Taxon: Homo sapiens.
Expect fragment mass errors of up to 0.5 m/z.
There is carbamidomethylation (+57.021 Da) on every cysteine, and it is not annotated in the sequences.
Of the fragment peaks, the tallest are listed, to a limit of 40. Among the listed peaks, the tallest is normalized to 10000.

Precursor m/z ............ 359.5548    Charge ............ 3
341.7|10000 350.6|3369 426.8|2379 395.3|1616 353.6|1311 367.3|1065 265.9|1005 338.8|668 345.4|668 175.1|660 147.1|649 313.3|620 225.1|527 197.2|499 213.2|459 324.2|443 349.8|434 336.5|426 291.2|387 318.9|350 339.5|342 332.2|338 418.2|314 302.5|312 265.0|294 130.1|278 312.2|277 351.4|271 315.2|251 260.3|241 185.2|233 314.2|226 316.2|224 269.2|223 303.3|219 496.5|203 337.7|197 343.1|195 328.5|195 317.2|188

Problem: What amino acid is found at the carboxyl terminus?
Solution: The residue is lysine (K).

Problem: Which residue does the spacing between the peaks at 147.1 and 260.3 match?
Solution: The gap equals 113.2 and corresponds to leucine or isoleucine (L/I), which has a residue mass of 113.1.

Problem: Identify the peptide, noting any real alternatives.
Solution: [-18.0106]-ELGITALHIK - high, 95%

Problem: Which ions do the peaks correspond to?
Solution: y6++ at 341.7 | y8++ at 426.8 | b4 at 395.3 | prec-H2O+++ at 353.6 | a4 at 367.3 | y7+++ at 265.9 | y1 at 147.1 | b2 at 225.1 | y2 at 260.3

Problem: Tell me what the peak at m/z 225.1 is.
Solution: At m/z 225.1: b2, corresponding to the first 2 residues (EL), charge 1+.

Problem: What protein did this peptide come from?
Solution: Small ribosomal subunit protein uS11 (RPS14, P62263), residues 87 to 96.

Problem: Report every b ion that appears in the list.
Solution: b2 and b4.